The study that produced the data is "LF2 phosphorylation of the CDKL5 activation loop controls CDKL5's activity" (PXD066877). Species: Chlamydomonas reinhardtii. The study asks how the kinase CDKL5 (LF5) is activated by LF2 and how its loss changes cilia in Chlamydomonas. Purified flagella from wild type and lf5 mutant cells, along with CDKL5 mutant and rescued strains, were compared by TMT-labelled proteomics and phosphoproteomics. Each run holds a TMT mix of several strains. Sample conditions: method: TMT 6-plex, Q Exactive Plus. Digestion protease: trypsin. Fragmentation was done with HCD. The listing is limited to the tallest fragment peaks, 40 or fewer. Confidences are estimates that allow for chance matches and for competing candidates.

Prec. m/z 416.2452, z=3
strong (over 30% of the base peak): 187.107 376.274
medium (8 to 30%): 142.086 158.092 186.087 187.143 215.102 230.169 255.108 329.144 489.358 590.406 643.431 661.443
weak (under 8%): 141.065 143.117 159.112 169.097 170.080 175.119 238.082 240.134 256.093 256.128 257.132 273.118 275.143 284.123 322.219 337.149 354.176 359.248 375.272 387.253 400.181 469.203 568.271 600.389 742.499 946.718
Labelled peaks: 376.27: y1, 489.36: y2, 590.41: y3, 661.44: y4, 215.10: b2, 329.14: b3, 400.18: b4, 359.25: y1-17, 643.43: y4-18, 322.22: y4-18^2, 742.50: y5-18, 469.20: b5-18, 568.27: b6-18, 187.11: a2, 158.09: int(NA-28), 186.09: int(NA), 255.11: int(NAS-18), 273.12: int(NAS), 230.17: cleaved tag
ID: DVNASVATIK[+229.1629]
Estimated confidence: 99%
Formula: C51[13C]4H96N13[15N]O18 | Intensity explained: 81% | Bonds covered: 7 of 9 | Stretches of unproven order: D1-V2, S5-V6